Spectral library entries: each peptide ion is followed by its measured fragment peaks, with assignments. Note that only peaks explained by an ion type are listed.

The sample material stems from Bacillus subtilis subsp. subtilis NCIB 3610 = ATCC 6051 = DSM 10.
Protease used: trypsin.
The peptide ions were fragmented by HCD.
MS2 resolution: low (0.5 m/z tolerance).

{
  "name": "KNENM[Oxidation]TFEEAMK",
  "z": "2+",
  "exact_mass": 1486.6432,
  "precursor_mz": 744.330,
  "peaks": [[243.2, 51, "b2"], [278.2, 100, "y2"], [349.1, 99, "y3"], [372.2, 42, "b3"], [428.3, 57, "y7²⁺"], [469.1, 30, "b4-NH3"], [478.2, 54, "y4"], [607.2, 62, "y5"], [680.2, 33, "y11²⁺"], [716.2, 36, "b6-H2O"]]
}
P(correct): 99%

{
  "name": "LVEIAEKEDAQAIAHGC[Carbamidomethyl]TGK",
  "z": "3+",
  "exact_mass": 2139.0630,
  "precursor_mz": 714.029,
  "peaks": [[204.2, 34, "y2"], [213.1, 100, "b2"], [330.2, 24, "y6²⁺"], [342.2, 82, "b3"], [455.2, 17, "b4"], [457.7, 17, "y9²⁺"], [465.2, 22, "y4"], [512.9, 21, "y10-H2O²⁺"], [522.2, 70, "y5"], [523.1, 29, "y5+i"], [659.2, 61, "y6"], [660.2, 26, "y6+i"], [730.2, 75, "y7"], [731.3, 38, "y7+i"], [743.4, 31, "y14²⁺"], [808.1, 28, "y15²⁺"], [843.4, 57, "y8"], [844.3, 36, "y8+i"], [900.4, 30, "y17²⁺"], [914.4, 25, "y9"]]
}
P(correct): 99%

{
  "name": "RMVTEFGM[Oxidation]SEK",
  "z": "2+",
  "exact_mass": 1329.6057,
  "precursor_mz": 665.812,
  "peaks": [[258.1, 58, "y2-H2O"], [260.1, 73, "a2"], [276.1, 25, "y2"], [288.1, 18, "b2"], [359.2, 18, "a3"], [363.1, 47, "y3"], [387.1, 25, "b3"], [600.3, 18, "b5-NH3"], [617.2, 100, "b5"], [764.3, 28, "b6"], [821.6, 90, "b7"], [1184.5, 23, "b10"]]
}
P(correct): 99%